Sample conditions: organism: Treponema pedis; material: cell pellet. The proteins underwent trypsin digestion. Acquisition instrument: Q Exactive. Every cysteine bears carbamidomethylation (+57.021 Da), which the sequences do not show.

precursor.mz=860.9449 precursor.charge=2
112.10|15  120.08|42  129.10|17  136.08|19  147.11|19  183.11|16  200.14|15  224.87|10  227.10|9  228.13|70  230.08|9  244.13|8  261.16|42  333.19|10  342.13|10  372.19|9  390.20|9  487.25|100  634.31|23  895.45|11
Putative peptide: LNLDELEFLFPENK [0.90]
Modifications: none; Theoretical neutral mass: 1719.8720 Da; Intensity explained: 78%; Backbone bonds with an ion: 6 of 13; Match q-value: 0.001; Protein match: endopeptidase La (TPE_2714, S6A5A0); Precursor neutral mass: 1719.875 Da; Stretches of unproven order: L1-N2, L3-L9
Identified fragments:
112.10|15[none]  120.08|42[imm. F]  129.10|17[y1-H2O]  136.08|19[none]  147.11|19[y1]  183.11|16[none]  200.14|15[a2]  224.87|10[none]  227.10|9[PE internal]  228.13|70[b2]  230.08|9[none]  244.13|8[y2-NH3]  261.16|42[y2]  333.19|10[none]  342.13|10[none]  372.19|9[y3-H2O]  390.20|9[y3]  487.25|100[y4]  634.31|23[y5]  895.45|11[none]